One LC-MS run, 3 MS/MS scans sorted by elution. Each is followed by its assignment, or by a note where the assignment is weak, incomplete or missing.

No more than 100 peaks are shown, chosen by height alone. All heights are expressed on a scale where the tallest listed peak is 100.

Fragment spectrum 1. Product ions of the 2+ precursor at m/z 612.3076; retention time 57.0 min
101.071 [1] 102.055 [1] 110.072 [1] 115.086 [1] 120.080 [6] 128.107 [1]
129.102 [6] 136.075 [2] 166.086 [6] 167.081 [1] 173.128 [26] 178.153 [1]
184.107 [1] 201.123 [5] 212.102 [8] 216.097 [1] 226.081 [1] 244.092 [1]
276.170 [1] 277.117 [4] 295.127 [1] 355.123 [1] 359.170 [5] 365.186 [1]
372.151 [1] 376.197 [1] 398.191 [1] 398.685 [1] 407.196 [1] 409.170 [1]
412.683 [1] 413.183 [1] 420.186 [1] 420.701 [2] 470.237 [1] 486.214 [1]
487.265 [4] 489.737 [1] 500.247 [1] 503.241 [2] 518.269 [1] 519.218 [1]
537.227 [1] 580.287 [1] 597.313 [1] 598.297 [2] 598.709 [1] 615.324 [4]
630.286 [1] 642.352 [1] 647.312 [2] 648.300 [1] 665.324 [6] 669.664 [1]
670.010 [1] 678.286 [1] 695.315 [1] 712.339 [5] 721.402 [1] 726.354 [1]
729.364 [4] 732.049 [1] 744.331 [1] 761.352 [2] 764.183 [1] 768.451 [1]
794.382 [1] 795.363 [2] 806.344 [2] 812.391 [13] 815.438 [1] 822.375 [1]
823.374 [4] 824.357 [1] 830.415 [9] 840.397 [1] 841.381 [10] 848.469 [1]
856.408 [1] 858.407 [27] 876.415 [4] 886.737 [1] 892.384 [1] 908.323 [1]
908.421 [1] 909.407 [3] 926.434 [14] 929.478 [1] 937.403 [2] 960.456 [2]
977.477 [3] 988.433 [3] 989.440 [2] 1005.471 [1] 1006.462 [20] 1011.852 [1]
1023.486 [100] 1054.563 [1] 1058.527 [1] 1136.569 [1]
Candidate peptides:
* SLPNFKQNEF, 0.99
PTMs: none
Elemental formula: C56H82N14O17
Precursor error: +2.0 ppm
Matched intensity: 69%
Order taken from the database: none
Peak assignments:
1023.486  y(8)
173.128  a(2)
1006.462  y(8)-NH3
926.434  y(7)
812.391  y(6)
212.102  PN internal
120.080  immonium F
665.324  y(5)
166.086  y(1)
359.170  PNF internal
201.123  b(2)
615.324  PNFKQ internal
729.364  PNFKQN internal
487.265  PNFK internal
277.117  y(2)-H2O
909.407  y(7)-NH3
503.241  y(8)-H2O^2
795.363  y(6)-NH3
647.312  y(5)-H2O
537.227  y(4)
184.107  PN-CO internal
244.092  NE internal
1005.471  y(8)-H2O
518.269  NFKQ internal
1136.569  y(9)
276.170  FK internal
102.055  immonium E
519.218  y(4)-H2O
500.247  KQNE internal
648.300  y(5)-NH3
409.170  y(3)
226.081  NE-H2O internal
1058.527  b(9)
929.478  b(8)
372.151  QNE internal
908.421  y(7)-H2O
101.071  immonium Q
794.382  y(6)-H2O
815.438  b(7)
216.097  NE-CO internal
295.127  y(2)

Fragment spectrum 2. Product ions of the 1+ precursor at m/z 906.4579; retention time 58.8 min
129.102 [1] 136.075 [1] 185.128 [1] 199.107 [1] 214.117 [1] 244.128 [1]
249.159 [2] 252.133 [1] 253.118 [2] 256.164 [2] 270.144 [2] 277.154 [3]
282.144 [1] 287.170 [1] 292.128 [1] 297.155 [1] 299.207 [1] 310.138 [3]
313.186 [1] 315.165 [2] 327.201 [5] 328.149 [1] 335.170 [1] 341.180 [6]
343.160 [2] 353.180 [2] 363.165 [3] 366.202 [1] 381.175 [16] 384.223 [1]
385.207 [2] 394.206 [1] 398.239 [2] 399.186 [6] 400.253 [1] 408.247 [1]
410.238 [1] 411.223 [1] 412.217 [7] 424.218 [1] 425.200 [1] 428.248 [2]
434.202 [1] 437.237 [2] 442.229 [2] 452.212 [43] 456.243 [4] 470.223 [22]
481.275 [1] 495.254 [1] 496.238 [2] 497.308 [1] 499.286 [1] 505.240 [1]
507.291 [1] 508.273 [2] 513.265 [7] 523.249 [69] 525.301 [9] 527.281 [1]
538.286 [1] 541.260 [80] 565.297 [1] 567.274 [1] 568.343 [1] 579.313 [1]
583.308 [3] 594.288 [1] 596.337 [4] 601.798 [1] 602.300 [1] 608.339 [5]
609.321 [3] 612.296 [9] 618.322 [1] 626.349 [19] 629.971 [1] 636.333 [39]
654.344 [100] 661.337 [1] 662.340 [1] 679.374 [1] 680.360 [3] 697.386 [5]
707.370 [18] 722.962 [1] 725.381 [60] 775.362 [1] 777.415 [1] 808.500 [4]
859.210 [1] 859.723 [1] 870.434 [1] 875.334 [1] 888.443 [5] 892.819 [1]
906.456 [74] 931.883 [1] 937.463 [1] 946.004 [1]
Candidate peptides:
* EPTAAAIAY, 0.75
* EPTAAALAY, 0.20
Mass alone cannot separate the I and L versions.
Peak assignments for the first candidate:
654.344  b(7)
541.260  b(6)
906.456  precursor
523.249  b(6)-H2O
725.381  b(8)
452.212  b(5)-H2O
636.333  b(7)-H2O
470.223  b(5)
626.349  a(7)
707.370  b(8)-H2O
381.175  b(4)-H2O
525.301  PTAAAI internal
513.265  a(6)
412.217  PTAAA internal
399.186  b(4)
341.180  PTAA internal
327.201  AAAI internal
888.443  precursor-H2O
697.386  a(8)
680.360  y(7)
437.237  y(4)
256.164  AAI internal
315.165  TAAA internal
270.144  PTA internal
442.229  a(5)
253.118  y(2)
508.273  y(5)
777.415  y(8)
199.107  a(2)
136.075  immonium Y
579.313  y(6)
328.149  b(3)
366.202  y(3)
244.128  TAA internal
252.133  PTA-H2O internal
185.128  AI internal
214.117  AAA internal

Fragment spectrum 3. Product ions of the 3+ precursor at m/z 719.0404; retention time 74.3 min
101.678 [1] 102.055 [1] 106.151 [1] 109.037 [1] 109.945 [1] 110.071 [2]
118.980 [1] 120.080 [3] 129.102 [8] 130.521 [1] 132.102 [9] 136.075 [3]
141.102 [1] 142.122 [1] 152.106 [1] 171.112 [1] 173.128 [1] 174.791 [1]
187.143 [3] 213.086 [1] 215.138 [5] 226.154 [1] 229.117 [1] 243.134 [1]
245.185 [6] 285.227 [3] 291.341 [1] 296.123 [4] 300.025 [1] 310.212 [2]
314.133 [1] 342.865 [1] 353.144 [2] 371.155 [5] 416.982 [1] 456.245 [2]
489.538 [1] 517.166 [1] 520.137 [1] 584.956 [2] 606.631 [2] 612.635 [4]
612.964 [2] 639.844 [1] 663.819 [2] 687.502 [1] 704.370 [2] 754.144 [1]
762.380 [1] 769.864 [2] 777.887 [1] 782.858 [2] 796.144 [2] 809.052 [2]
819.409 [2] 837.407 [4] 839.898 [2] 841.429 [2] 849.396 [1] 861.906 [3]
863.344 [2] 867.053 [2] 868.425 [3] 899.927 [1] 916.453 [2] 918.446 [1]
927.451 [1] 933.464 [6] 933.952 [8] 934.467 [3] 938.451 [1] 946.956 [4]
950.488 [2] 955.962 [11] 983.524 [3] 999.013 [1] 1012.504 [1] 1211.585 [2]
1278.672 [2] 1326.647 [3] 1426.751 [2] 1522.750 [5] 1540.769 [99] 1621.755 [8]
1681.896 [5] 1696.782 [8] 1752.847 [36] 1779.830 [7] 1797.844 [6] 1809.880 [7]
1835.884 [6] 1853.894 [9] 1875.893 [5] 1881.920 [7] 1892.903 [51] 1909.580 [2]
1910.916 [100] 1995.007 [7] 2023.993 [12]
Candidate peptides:
* LTIENEHIRATFDPDTGLL, 0.99
PTMs: none
Elemental formula: C95H151N25O32
Precursor error: +1.7 ppm
Matched intensity: 74%
Order taken from the database: L1-T2, I3-H7, R9-T11, F12-D13
Peak assignments:
1910.916  b(17)
1540.769  b(13)
1892.903  b(17)-H2O
1752.847  b(15)
2023.993  b(18)
955.962  b(17)^2
132.102  y(1)
1853.894  b(16)
1809.880  y(16)-H2O
933.464  b(8)-NH3
245.185  y(2)
1835.884  b(16)-H2O
1522.750  b(13)-H2O
215.138  b(2)
371.155  PDTG internal
296.123  PDT-H2O internal
946.956  b(17)-H2O^2
837.407  b(7)
187.143  a(2)
120.080  immonium F
934.467  b(8)-NH3+i
1278.672  b(11)
310.212  b(3)-H2O
950.488  b(8)
704.370  b(12)-H2O^2
110.071  immonium H
819.409  b(14)^2
639.844  b(11)^2
213.086  DP internal
314.133  PDT internal
762.380  b(13)-NH3^2
243.134  IE internal
918.446  b(16)-H2O^2
171.112  GL internal
927.451  b(16)^2
102.055  immonium E
1012.504  b(18)^2

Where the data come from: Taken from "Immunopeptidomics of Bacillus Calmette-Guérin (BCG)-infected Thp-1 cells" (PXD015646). The study looks for mycobacterial peptides presented by HLA molecules on THP-1 macrophages infected with BCG, to find new tuberculosis vaccine antigens. HLA class I (W6/32) peptides were eluted from infected cells under several conditions (live or heat-killed BCG, with or without IFN-gamma plus anti-IL10, harvested at 1 or 7 days). Each sample was split into two HPLC fraction pools. These peptides were analyzed without prior protease digestion. Measurements were performed with Orbitrap Fusion Lumos as the instrument.